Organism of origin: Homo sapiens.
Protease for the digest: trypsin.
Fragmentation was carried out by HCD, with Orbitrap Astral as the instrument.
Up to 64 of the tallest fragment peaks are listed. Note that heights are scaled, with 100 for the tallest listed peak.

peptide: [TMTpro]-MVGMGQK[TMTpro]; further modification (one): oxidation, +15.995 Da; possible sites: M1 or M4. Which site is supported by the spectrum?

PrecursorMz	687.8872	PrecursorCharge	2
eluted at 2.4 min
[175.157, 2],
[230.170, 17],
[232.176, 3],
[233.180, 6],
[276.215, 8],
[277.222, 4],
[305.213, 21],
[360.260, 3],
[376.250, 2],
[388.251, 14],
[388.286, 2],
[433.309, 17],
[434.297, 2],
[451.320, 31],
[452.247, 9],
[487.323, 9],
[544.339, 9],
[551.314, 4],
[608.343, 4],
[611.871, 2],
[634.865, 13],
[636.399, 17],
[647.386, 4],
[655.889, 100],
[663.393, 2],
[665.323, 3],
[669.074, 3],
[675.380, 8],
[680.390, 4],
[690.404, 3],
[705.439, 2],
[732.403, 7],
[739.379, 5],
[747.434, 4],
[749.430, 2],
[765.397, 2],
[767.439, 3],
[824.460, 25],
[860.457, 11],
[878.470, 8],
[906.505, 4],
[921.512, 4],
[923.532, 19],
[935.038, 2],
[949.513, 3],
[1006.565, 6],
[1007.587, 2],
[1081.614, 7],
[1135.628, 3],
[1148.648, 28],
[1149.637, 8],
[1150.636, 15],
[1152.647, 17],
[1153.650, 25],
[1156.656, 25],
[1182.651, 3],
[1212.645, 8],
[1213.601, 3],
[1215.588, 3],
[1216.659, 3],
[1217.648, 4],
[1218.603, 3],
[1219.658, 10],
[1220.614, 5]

The modification must be on M1, not on M4, to fit b1 at 452.247, y5 at 824.460 and y6 at 923.532. The answer is M1, corresponding to [TMTpro]-M[Oxidation]VGMGQK[TMTpro].

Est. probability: 0.99
Peaks accounted for: 655.89 -> parent-64^2+; 451.32 -> y1; 824.46 -> y5; 305.21 -> whole tag; 923.53 -> y6; 433.31 -> y1-18; 636.40 -> y3; 860.46 -> b6-64; 452.25 -> b1; 544.34 -> b3-64; 675.38 -> b4-64; 732.40 -> b5-64; 739.38 -> b4; 551.31 -> b2; 608.34 -> b3; 906.51 -> y6-17; 767.44 -> y4; 749.43 -> y4-18; 434.30 -> y1-17